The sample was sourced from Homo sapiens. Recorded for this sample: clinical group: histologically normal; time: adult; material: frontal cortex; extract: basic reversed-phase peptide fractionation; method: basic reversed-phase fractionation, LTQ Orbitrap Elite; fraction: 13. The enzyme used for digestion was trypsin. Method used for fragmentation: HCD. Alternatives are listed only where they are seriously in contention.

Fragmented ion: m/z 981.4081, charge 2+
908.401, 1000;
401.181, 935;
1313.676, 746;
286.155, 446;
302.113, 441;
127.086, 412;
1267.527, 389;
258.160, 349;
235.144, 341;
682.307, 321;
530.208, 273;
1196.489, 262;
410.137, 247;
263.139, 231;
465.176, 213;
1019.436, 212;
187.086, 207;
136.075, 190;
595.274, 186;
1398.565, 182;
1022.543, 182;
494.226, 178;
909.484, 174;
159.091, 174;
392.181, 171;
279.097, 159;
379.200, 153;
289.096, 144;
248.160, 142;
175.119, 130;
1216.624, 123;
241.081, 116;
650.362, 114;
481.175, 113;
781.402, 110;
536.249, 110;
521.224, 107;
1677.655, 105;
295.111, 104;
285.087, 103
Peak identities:
mz,ion
908.40,y8
401.18,b3
286.16,b2
302.11,int WD
1267.53,y11
258.16,a2
682.31,y6
530.21,int PESTD
1196.49,y10
410.14,int DYM
465.18,int WDY
1019.44,y9-NH3
136.08,imm. Y
595.27,y5
1398.57,y12
494.23,y4
159.09,imm. W
279.10,int DY
379.20,y3
289.10,int C[Carbamidomethyl]Q
248.16,y2
481.18,int DYMA
295.11,int YM
Candidates:
#1 VWDYMAC[Carbamidomethyl]QPESTDMTK (confidence 0.99)
Calculated mass: 1960.8005 Da | Intensity explained: 66% | Cleavages seen: 11 of 15 | Protein match: Netrin-G1 (NTNG1, Q9Y2I2) | Neutral mass: 1960.802 Da | Residues whose order the peaks leave open: V1-W2, C7-Q8, P9-E10, T15-K16